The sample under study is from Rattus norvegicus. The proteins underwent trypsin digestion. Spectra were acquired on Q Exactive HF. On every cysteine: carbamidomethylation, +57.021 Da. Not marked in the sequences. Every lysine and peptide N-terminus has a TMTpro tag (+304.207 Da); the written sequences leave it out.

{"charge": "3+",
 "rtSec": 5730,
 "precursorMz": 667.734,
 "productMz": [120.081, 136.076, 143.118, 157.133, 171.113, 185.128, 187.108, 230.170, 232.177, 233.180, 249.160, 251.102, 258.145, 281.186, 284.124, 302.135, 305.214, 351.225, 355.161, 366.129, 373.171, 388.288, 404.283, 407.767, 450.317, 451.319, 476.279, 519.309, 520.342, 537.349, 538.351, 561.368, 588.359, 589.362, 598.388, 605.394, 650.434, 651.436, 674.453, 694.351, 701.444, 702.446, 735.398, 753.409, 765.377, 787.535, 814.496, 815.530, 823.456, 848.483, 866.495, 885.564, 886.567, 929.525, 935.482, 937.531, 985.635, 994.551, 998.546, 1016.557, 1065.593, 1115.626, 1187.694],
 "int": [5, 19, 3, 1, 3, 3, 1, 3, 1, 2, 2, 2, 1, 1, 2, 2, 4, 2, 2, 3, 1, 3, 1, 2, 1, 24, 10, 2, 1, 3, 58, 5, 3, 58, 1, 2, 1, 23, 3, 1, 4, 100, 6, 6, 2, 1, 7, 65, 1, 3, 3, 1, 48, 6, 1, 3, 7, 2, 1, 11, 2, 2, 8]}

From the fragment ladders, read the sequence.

In neutral form, the 3+ precursor at m/z 667.734 has a mass of 2000.180 Da.

Series: y; read from: C-terminus; start: water plus a proton (19.018):
y1 451.319: +432.301 = K(+304.21)
y2 538.351: +87.032 = S
y3 651.436: +113.085 = L/I
y4 814.496: +163.060 = Y
y5 929.525: +115.029 = D
y6 1016.557: +87.032 = S
y7 1115.626: +99.069 = V
Last y -> MH+ (whole peptide): 885.56 = a gap, left open

b ladder from the N-terminus, baseline proton = 1.007:
b2 476.279: +475.272 = perhaps G + N, after taking off the terminal +304.21 (order unknown)
b3 589.362: +113.083 = L/I
b4 702.446: +113.084 = L/I
b5 815.530: +113.084 = L/I
b6 886.567: +71.037 = A
b7 985.635: +99.068 = V
b9 1187.694: +202.059 = perhaps A + M, or D + S (order unknown)

Combined: {475.272}LLLAVSDYLSK. These steps give only the mass of each gap. I and L are not distinguished.

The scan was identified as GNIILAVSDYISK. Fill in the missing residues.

[TMTpro]-GN weighs 475.272, for the gap of 475.272.
Whole peptide: calculated 2000.180 Da, measured 2000.180.

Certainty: 0.99
Annotation: 136.076 -> imm. Y | 143.118 -> int AV-CO | 157.133 -> int LA-CO | 171.113 -> int AV | 185.128 -> int LA | 187.108 -> int VS | 258.145 -> int AVS | 284.124 -> int VSD-H2O | 302.135 -> int VSD | 305.214 -> tag ion | 366.129 -> int SDY | 373.171 -> int AVSD | 451.319 -> y1 | 476.279 -> b2 | 520.342 -> y2-H2O | 538.351 -> y2 | 561.368 -> a3 | 589.362 -> b3 | 651.436 -> y3 | 674.453 -> a4 | 702.446 -> b4 | 787.535 -> a5 | 814.496 -> y4 | 815.530 -> b5 | 886.567 -> b6 | 929.525 -> y5 | 985.635 -> b7 | 998.546 -> y6-H2O | 1016.557 -> y6 | 1115.626 -> y7 | 1187.694 -> b9